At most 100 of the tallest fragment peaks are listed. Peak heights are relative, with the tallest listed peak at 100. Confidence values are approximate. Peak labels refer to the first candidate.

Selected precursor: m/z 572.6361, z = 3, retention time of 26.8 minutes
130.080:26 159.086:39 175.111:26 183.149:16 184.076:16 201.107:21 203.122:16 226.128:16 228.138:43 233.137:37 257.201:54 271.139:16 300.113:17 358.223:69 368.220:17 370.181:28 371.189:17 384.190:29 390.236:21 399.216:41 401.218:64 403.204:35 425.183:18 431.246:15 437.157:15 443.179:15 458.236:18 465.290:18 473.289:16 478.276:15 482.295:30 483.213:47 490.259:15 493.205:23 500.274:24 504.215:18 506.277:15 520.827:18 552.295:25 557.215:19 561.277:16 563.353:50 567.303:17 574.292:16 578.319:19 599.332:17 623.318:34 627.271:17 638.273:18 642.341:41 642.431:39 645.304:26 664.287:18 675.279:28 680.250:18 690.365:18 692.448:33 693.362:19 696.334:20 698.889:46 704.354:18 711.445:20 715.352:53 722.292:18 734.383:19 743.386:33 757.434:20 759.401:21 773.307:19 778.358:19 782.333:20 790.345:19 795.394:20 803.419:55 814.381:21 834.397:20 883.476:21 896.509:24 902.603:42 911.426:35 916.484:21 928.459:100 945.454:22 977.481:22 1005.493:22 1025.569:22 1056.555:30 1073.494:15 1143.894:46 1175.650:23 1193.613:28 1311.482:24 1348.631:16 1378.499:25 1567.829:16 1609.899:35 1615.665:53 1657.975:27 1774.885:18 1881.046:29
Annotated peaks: y3++ (201.107) | y3-NH3 (384.190) | y3 (401.218) | b6 (561.277) | y9++ (578.319) | y11++ (642.341) | y12-NH3++ (690.365) | y12++ (698.889) | y5 (715.352) | y7-NH3 (911.426) | y7 (928.459) | y8 (1056.555)
Interpretation: GDFLGAVKNVWQPER - very strong, 99%
Modifications: none | Calculated mass: 1714.8791 Da | Error: +4.3 ppm | Cleavages seen: 7 of 14 | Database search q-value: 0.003 | Protein: Epsilon-sarcoglycan (SGCE, O43556) | Position in protein: 181-195 | Protein's organism: Homo sapiens

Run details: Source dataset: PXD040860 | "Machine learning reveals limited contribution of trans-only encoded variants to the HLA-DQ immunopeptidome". Sample source (organism): Homo sapiens. Sample details: run type: fraction series; strain: IHW09013; material: HLA-homozygous B lymphoblastoid cells; medium: RPMI with 15% fetal bovine serum and sodium pyruvate; extract: HLA-DQ-bound peptides (SPVL3 antibody affinity eluate); fraction: RP-HPLC fraction 23. Keep in mind that nobody digested this sample with a protease before measuring it. The instrument was TripleTOF 5600.